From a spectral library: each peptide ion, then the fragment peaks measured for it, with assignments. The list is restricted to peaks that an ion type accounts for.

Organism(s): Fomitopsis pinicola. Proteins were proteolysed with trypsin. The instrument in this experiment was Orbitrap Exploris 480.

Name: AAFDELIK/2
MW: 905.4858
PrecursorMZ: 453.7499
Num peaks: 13
120.08 100 imm(F)
129.10 23 y1-H2O
130.09 17 y1-NH3
143.08 26 b2
147.11 40 y1
260.20 24 y2
358.16 15 int DEL
373.29 10 y3
392.15 19 int FDE
502.32 9 y4
505.23 16 int FDEL
617.35 25 y5
764.42 31 y6
Est. probability: 0.99

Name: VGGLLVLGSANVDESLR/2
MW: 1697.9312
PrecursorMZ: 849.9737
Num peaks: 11
175.12 39 y1
214.12 34 b3
299.21 23 a4
327.20 18 b4
341.22 29 int GGLL
440.29 36 b5
903.46 16 y8
990.49 21 y9
1047.51 100 y10
1160.59 93 y11
1259.65 58 y12
Est. probability: 0.99

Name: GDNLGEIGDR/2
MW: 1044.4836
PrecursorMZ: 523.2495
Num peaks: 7
173.06 18 b2
175.12 70 y1
287.10 21 b3
347.17 14 y3
460.25 25 y4
646.32 100 y6
759.40 13 y7
Est. probability: 0.99